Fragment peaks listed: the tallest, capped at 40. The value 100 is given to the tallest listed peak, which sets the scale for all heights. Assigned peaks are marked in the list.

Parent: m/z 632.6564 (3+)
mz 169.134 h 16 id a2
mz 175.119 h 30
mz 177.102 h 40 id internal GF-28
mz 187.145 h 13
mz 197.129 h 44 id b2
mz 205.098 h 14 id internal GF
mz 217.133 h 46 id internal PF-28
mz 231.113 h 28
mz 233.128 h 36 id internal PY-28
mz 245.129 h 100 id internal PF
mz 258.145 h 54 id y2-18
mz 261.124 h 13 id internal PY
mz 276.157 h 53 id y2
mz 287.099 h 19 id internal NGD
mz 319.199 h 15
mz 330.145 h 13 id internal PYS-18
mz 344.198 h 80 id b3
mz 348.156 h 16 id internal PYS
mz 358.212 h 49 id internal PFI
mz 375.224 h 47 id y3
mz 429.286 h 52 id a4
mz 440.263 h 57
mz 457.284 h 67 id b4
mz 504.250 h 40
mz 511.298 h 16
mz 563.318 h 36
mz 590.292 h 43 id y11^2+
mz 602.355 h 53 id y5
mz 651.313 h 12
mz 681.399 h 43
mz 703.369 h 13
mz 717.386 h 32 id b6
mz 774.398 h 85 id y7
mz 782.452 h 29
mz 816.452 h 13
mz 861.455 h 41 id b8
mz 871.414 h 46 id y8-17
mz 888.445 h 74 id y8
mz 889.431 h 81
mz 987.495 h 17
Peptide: VPFIPYSGFNGDNLVEK - near certain
Formula: C89H130N20O26 | Theoretical neutral mass: 1894.9465 Da | Explained intensity: 72% | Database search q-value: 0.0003 | Neutral mass: 1894.947 Da | Order taken from the database: V1-P2, P5-Y6, S7-G8, G11-D12, N13-L14, E16-K17

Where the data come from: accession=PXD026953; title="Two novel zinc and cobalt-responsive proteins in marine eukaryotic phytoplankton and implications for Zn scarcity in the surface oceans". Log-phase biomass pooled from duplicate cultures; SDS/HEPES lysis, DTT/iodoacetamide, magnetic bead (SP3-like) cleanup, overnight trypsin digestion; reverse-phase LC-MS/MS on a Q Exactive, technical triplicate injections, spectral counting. The sample: organism: Thalassiosira pseudonana; strain: CCMP1335; material: whole cells; treatment: cobalt added (no zinc); time: log phase; medium: EDTA-buffered trace metal seawater medium. Proteolytic enzyme: trypsin. The instrument used was Q Exactive.